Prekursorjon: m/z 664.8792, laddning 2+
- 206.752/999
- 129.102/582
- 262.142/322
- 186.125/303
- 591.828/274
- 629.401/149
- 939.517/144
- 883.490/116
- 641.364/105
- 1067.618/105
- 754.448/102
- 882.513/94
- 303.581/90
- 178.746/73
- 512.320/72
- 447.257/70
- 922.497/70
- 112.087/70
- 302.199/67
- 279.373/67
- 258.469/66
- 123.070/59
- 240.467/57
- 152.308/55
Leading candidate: RILEELQGKDK
Confidence: 0.99
Lower-ranked matches: n/a
Calculated mass: 1327.7460 Da
Share of listed intensity explained: 49%
Bonds covered: 7 of 10
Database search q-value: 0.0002
Source protein: DUF655 domain-containing protein (PFDSM3638_09365, A0A5C0XXH2)
Position in protein: 182-192
Precursor neutral mass: 1327.744 Da
Residues whose order the peaks leave open: R1-E4
Annotated peaks:
112.087: imm. R-NH3
129.102: y1-H2O
262.142: y2
447.257: y4
512.320: b4
591.828: b10^2+
641.364: b5
754.448: b6
882.513: b7
922.497: b8-NH3
939.517: b8
1067.618: b9

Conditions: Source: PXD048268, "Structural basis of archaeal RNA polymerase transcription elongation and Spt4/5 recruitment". The biological material was derived from Pyrococcus furiosus. Sample details: strain: HisOnly; material: His-tag affinity eluate from cell lysate; genotype: plasmid expressing 6xHis-tag only; treatment: pulldown bait: His-tag only (control); time: 12 hours growth; medium: half-strength SME with yeast extract, peptone, pyruvate; setting: 95 °C, anaerobic. The peptides result from digestion with trypsin. Source instrument: Q Exactive HF.